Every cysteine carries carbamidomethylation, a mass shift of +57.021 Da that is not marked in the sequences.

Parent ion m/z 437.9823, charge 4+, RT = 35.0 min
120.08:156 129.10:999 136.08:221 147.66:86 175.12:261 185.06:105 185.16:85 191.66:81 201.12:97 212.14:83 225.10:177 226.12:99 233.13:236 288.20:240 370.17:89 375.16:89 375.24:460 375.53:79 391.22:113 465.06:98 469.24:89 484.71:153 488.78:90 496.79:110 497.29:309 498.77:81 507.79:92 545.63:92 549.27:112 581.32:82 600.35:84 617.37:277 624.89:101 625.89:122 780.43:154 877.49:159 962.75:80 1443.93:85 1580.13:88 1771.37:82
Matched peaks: [(120.08, "imm(F)"), (136.08, "imm(Y)"), (175.12, "y(1)"), (288.20, "y(2)"), (375.16, "int PYN"), (375.24, "y(3)"), (498.77, "y(8)-H2O²⁺"), (507.79, "y(8)²⁺"), (549.27, "b(5)"), (600.35, "y(5)-NH3"), (617.37, "y(5)"), (780.43, "y(6)"), (877.49, "y(7)")]
What it could be:
1. DGTKFVSHPYNKSIR | almost certain
Modifications: none | Formula: C78H121N23O23 | Precursor mass error: -0.3 ppm | Cleavage: one end was not made by the enzyme

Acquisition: Digest: Asp-N. Acquisition: HCD on Orbitrap Exploris 480.